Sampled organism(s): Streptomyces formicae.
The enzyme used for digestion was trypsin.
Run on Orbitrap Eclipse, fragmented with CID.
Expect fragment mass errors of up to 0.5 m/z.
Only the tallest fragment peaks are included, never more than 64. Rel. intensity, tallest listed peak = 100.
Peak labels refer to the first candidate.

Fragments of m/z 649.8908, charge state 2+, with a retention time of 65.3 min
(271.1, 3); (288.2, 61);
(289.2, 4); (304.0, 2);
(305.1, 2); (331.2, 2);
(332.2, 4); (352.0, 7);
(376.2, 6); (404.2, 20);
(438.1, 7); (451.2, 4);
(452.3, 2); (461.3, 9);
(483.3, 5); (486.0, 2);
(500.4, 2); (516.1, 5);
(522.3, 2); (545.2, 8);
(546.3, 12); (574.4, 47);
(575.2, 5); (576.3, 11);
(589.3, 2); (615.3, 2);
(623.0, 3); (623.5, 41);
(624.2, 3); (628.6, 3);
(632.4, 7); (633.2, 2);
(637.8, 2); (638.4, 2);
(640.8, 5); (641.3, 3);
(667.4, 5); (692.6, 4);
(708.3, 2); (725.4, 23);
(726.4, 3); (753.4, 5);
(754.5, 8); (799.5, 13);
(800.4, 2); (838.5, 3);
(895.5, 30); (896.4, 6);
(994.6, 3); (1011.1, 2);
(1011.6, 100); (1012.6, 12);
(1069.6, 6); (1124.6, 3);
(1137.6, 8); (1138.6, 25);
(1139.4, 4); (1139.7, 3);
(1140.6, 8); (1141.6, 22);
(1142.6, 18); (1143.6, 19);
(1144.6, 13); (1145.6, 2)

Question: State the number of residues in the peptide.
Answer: It contains 9 residues.

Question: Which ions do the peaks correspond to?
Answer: 1011.6 = b7 | 288.2 = y2 | 574.4 = b3 | 895.5 = y8 | 725.4 = y6 | 404.2 = b1 | 799.5 = b5 | 1012.6 = b7 iso1 | 546.3 = a3 | 461.3 = b2 | 376.2 = a1 | 575.2 = b3 iso1 | 483.3 = y4-NH3 | 994.6 = b7-NH3 | 271.1 = y2-NH3 | 1124.6 = b8 | 838.5 = y7 | 726.4 = y6 iso1 | 500.4 = y4 | 800.4 = b5 iso1

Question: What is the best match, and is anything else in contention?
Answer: [TMTpro]-VGIPQPDLR [99%]

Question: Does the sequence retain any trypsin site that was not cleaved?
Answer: No site was missed.